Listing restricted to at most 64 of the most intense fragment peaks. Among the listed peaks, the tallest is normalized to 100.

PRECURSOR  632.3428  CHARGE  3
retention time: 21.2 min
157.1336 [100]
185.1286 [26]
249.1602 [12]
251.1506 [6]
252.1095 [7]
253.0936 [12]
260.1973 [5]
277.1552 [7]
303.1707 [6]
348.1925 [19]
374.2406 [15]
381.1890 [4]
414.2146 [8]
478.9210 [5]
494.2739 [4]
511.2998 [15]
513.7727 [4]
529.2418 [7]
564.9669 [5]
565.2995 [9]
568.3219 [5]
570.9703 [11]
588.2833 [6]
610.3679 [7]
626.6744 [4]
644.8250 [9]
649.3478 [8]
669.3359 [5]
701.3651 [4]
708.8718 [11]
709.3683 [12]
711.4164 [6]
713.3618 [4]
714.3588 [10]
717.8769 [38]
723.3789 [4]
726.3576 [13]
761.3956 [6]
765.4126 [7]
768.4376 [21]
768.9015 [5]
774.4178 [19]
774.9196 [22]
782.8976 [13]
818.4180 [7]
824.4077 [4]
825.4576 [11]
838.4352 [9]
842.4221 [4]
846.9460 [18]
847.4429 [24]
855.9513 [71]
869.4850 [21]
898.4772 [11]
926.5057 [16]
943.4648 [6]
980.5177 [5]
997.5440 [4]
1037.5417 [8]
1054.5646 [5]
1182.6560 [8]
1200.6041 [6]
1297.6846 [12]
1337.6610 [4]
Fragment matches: 157.13 (a2), 185.13 (b2), 249.16 (internal-IY-CO), 251.15 (internal-LH), 252.11 (internal-HN), 253.09 (internal-HD), 260.20 (y2), 277.16 (internal-IY), 348.19 (b3), 374.24 (y3), 414.21 (internal-YLH), 494.27 (y4-NH3), 511.30 (y4), 513.77 (b8²⁺), 529.24 (internal-YLHD), 570.97 (y14³⁺), 610.37 (y5), 626.67 (prec-NH3³⁺), 649.35 (y11²⁺), 708.87 (y12-H2O²⁺), 709.37 (y12-NH3²⁺), 711.42 (y6), 713.36 (b6), 717.88 (y12²⁺), 761.40 (b13²⁺), 765.41 (y13-H2O²⁺), 768.44 (y7), 774.42 (y13²⁺), 774.92 (y13²⁺+i), 818.42 (b14²⁺), 846.95 (y14-H2O²⁺), 847.44 (y14-NH3²⁺), 855.95 (y14²⁺), 869.49 (y8), 898.48 (b7), 980.52 (y9-NH3), 997.54 (y9), 1182.66 (y10), 1297.68 (y11)
Leading candidate: AIYLHDK(cam)QTGTVHNLK (confidence 85%)
Theoretical neutral mass: 1894.0061 Da | Explained intensity: 77% | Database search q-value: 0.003 | Taxon: Flavobacterium johnsoniae

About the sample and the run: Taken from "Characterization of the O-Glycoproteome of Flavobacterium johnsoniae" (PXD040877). The sample was obtained from Flavobacterium johnsoniae UW101. Sample details: strain: UW101; extract: SDS-PAGE gel bands, trypsin digest. Proteolysis: trypsin. Recorded on Orbitrap Fusion Lumos.